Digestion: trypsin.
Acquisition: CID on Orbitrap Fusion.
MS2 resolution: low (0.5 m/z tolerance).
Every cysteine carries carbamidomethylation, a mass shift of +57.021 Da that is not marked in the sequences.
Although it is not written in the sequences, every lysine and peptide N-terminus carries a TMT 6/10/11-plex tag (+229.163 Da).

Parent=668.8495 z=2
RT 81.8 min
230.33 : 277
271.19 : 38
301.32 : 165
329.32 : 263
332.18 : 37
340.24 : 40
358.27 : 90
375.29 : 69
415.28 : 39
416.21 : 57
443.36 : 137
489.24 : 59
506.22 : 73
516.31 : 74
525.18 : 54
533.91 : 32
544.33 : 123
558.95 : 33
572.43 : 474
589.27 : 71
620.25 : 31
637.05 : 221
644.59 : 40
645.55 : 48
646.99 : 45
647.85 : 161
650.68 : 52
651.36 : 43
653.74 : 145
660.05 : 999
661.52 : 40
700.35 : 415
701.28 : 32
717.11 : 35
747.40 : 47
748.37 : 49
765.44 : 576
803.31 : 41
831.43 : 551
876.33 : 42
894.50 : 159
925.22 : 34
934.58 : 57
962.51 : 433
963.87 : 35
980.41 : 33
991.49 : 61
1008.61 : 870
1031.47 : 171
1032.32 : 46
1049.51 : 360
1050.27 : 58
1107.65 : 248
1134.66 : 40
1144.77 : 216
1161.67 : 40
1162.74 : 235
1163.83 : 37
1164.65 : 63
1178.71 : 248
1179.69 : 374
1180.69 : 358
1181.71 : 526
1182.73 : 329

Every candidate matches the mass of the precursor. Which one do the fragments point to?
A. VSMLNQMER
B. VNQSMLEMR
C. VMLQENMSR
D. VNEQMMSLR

Pick D, VNEQMMSLR. Matched b and y fragment ions: 5 for A, 7 for B, 4 for C and 14 for D.

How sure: very strong, 99%
Annotated peaks: {"271.19": "y2-NH3", "301.32": "a1", "329.32": "b1", "358.27": "y3-NH3", "375.29": "y3", "415.28": "a2", "443.36": "b2", "489.24": "y4-NH3", "544.33": "a3", "572.43": "b3", "660.05": "parent-H2O++", "700.35": "b4", "701.28": "b4 M+1", "747.40": "y6-H2O", "748.37": "y6-NH3", "765.44": "y6", "831.43": "b5", "894.50": "y7", "934.58": "a6", "962.51": "b6", "991.49": "y8-NH3", "1008.61": "y8", "1031.47": "b7-H2O", "1032.32": "b7-H2O M+1", "1049.51": "b7", "1134.66": "a8", "1144.77": "b8-H2O", "1162.74": "b8", "1163.83": "b8 M+1"}